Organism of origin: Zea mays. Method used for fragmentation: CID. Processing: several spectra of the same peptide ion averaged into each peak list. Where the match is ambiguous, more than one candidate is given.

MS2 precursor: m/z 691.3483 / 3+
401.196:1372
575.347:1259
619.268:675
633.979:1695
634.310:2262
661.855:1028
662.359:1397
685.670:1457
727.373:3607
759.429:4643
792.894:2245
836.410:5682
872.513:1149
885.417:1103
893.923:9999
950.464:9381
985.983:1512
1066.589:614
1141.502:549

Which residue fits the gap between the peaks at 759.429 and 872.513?
Peak-to-peak difference 113.084; matches leucine or isoleucine (L/I), residue mass 113.084.

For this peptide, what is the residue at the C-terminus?
K = lysine.

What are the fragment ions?
575.347 is y5; 759.429 is y7; 872.513 is y8; 1066.589 is y10; 661.855 is y12(2+); 727.373 is y13(2+); 792.894 is y14(2+); 836.410 is y15(2+); 893.923 is y16(2+); 950.464 is y17(2+); 633.979 is y17(3+); 985.983 is y18(2+); 401.196 is b4; 619.268 is b6; 885.417 is y16-17(2+); 634.310 is y17(3+) M+1; 662.359 is y12(2+) M+1

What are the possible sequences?
1. TALDSMMQQGHLPSPALFK - 99%